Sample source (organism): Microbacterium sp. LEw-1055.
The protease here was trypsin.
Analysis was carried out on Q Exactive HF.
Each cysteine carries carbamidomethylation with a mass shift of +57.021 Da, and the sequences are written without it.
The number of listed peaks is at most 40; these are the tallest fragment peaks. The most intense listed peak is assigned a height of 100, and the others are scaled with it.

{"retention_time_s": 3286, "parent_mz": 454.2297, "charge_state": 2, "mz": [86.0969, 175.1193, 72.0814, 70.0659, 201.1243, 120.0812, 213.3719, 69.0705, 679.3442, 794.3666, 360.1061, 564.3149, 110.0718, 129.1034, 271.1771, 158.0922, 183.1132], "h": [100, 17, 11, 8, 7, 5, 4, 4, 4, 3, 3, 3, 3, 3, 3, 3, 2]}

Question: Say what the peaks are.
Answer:
175.12  y1 +R
564.31  y4 +EFL
679.34  y5 +D
794.37  y6 +D
158.09  y1-NH3
271.18  y2-NH3
201.12  a2
360.11  internal DDE
86.10  imm L/I
120.08  imm F

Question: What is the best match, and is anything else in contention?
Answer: IDDEFLR
Confidence: 0.99

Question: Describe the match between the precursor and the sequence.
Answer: +0.2 ppm, based on a calculated m/z of 454.2296.